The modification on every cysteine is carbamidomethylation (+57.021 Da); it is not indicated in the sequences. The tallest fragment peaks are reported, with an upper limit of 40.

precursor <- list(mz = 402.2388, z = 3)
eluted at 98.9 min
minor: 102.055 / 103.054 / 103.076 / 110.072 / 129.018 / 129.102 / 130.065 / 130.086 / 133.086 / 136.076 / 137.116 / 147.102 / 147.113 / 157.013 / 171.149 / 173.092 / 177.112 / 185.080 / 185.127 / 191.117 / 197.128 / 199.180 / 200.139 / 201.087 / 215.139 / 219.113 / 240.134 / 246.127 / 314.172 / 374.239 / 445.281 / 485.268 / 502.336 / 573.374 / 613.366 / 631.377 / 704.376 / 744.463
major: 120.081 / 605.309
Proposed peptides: {"FAEIIEKNLK": 0.99}
Mods: none
Elemental formula: C56H93N13O16
Theoretical neutral mass: 1203.6863 Da
Precursor mass error: +6.8 ppm
Explained intensity: 53%
Backbone bonds with an ion: 6 of 9
Protein match: Cytosol aminopeptidase (LAP3, P28838)
Location: 215-224
Neutral mass: 1203.695 Da
Peak assignments:
- 120.08: imm F
- 201.09: internal-AE
- 744.46: y6
- 129.10: y1-H2O
- 631.38: y5
- 173.09: internal-AE-CO
- 502.34: y4
- 374.24: y3
- 191.12: a2
- 314.17: internal-AEI
- 102.06: imm E
- 485.27: internal-IEKN
- 147.11: y1
- 130.09: y1-NH3
- 219.11: b2
- 613.37: y5-H2O

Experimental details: Species sampled: Homo sapiens. Sample details: material: breast tumour tissue (FFPE) spiked with super-SILAC mix. Digestion protease: trypsin. Fragmentation method: HCD.